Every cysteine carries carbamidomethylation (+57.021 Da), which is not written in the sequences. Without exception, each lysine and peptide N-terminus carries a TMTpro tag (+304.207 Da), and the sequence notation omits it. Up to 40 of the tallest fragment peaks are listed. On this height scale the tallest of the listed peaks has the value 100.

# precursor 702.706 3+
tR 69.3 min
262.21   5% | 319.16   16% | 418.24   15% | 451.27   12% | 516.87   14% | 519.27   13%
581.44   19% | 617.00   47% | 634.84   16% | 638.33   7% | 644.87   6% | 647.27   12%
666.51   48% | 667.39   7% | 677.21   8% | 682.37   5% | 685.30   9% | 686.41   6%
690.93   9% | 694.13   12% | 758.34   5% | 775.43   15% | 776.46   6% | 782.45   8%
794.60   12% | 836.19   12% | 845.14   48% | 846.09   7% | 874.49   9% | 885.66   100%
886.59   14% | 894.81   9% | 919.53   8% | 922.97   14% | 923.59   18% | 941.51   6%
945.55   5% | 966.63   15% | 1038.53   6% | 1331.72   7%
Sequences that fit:
- ELDAEGLEAVQQTVGSR - 99%
Matched intensity: 73%; Protein: Cilia- and flagella-associated protein 410 (CFAP410, O43822); Position in protein: 226-242
Assignments: 262.21: y2, 319.16: y3, 418.24: y4, 516.87: b7++, 519.27: y5, 581.44: b8++, 617.00: b9++, 647.27: y6, 666.51: b10++, 758.34: y7-NH3, 775.43: y7, 776.46: y7 isotope, 794.60: b12++, 845.14: b13++, 874.49: y8, 885.66: b14-H2O++, 894.81: b14++, 919.53: b6, 922.97: b15++, 945.55: y9, 966.63: b16++, 1331.72: b10

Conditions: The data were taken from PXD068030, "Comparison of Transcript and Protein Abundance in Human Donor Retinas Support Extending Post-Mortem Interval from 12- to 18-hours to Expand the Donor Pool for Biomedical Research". The sample material stems from Homo sapiens. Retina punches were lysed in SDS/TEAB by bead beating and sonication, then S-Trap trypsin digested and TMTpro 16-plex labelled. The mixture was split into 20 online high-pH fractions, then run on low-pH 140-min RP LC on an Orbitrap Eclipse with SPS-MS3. Recorded for this sample: material: retina (macular punch inferior to fovea); mixed in multiplex: post-mortem interval 12 h and 18 h, 7 donors; fraction: high pH fraction 20% acetonitrile. Digestion protease: trypsin. Instrument = Orbitrap Eclipse; fragmentation = CID. Fragment masses are of low resolution, good to about 0.5 m/z.